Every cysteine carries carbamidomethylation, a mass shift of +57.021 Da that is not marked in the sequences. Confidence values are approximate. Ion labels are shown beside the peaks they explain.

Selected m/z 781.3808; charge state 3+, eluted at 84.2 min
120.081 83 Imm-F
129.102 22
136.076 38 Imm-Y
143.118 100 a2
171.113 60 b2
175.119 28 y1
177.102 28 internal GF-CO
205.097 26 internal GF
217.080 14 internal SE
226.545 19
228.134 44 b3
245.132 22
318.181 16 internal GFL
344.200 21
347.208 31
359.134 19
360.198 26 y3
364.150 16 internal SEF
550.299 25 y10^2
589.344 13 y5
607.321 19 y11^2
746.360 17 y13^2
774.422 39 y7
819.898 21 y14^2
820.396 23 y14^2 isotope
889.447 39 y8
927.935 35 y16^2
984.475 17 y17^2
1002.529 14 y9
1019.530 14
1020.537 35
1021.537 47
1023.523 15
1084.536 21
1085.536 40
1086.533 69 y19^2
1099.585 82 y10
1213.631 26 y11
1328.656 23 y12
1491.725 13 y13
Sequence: AVGFLSEFYDNPIDNATKGQR
Confidence: high, 90%
Modified residues: none
Molecular formula: C104H156N28O34
Precursor mass error: -5.7 ppm
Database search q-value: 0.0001
Source protein: Amidohydrolase (Ferpe_0319, H9UAB7)
Residues: 203-223
Species: Fervidobacterium pennivorans
Order not fixed by the main ion series: A1-V2, S6-E7, N15-A16, T17-K18, G19-Q20

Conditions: Source species: Fervidobacterium pennivorans DSM 9078. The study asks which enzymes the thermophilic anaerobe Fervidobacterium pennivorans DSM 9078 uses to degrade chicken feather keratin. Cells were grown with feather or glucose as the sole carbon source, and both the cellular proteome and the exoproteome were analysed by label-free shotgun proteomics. The sample: strain: DSM 9078; genome: CP003260. Enzyme used for proteolysis: trypsin. The instrument in this experiment was Orbitrap Exploris 480.